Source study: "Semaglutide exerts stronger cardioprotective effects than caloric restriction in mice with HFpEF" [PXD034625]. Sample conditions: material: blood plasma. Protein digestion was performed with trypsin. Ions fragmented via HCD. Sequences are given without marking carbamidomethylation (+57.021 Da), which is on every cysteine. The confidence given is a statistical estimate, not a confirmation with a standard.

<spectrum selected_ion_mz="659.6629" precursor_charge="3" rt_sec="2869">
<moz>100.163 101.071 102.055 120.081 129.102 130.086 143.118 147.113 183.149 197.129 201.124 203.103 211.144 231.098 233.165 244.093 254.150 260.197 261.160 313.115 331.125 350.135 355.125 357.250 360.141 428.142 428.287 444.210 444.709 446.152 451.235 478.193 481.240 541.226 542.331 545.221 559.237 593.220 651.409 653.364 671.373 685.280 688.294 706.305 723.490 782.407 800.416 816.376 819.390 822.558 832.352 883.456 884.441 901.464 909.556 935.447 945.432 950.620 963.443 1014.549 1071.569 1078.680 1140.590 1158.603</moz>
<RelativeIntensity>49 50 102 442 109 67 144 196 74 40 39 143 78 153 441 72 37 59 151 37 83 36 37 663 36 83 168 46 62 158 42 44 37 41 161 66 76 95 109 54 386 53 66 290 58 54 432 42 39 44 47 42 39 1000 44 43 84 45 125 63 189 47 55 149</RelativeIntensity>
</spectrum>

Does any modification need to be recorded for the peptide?
Yes, it is modified: deamidation on N3.

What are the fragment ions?
ion	m/z
imm(E)	102.055
imm(F)	120.081
y1-H2O	129.102
y1-NH3	130.086
y1	147.113
int(PL-CO)	183.149
int(LS)	201.124
int(TE-CO)	203.103
int(PL)	211.144
int(TE)	231.098
a2	233.165
int(EN)	244.093
y2	260.197
b2	261.160
int(N[Deamidated]SGA)	331.125
int(FN[Deamidated]S)	350.135
y3	357.250
int(TEE)	360.141
y4	428.287
y8++	451.235
y5	542.331
y6-H2O	653.364
y6	671.373
b7-H2O	688.294
b7	706.305
y7-H2O	782.407
y7	800.416
b8	819.390
y8-H2O	883.456
y8-NH3	884.441
y8	901.464
a10	935.447
b10-H2O	945.432
b10	963.443
y9	1014.549
y10	1071.569
y11-H2O	1140.590
y11	1158.603

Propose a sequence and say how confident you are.
IFN[Deamidated]SGADLSGITEENAPLK, probability 90%

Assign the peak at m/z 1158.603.
The annotation at m/z 1158.603 is y11, which stands for the last 11 residues (SGITEENAPLK), charge 1+.